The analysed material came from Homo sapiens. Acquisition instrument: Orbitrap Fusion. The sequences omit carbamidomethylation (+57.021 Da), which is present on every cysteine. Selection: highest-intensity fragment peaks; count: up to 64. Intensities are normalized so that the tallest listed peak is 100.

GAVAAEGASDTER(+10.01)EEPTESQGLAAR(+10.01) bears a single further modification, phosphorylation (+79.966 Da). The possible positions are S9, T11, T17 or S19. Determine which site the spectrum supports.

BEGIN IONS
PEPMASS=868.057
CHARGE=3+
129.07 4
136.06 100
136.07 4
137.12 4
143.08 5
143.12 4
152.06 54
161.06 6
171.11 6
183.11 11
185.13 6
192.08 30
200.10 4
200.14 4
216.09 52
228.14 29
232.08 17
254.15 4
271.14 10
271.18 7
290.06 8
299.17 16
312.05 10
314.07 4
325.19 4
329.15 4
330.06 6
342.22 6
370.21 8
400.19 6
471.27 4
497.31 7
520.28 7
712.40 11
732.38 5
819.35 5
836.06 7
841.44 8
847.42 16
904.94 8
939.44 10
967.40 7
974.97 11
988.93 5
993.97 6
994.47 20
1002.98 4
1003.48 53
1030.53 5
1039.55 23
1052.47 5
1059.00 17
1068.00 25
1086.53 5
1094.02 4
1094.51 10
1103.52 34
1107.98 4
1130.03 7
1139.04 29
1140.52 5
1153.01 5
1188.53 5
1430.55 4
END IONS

So it is S9: GAVAAEGAS(+79.97)DTER(+10.01)EEPTESQGLAAR(+10.01). The site that agrees with y15(2+) at 847.42 and y16(2+) at 904.94 is S9 and not T11. Compatible with y15(2+) at 847.42, y16(2+) at 904.94 and y10 at 1039.55: S9. Not compatible: T17. y7 at 712.40, y15(2+) at 847.42 and y10 at 1039.55 can be matched with the modification on S9, but not with it on S19.

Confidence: near certain, 99%
Fragment annotation: 129.07 = b2, 143.08 = int AA, 143.12 = int AV-CO, 171.11 = int AV, 185.13 = y1, 200.14 = a3, 228.14 = b3, 271.18 = a4, 299.17 = b4, 329.15 = int AAEG, 342.22 = a5, 370.21 = b5, 497.31 = y5, 520.28 = y10(2+), 712.40 = y7, 732.38 = y13(2+), 841.44 = y8, 847.42 = y15(2+), 904.94 = y16(2+), 939.44 = y17-H3PO4(2+), 974.97 = y18-H3PO4(2+), 1003.48 = y19-H3PO4(2+), 1039.55 = y10, 1052.47 = y19(2+), 1068.00 = y20-H3PO4(2+), 1103.52 = y21-H3PO4(2+), 1107.98 = y20-H2O(2+), 1139.04 = y22-H3PO4(2+)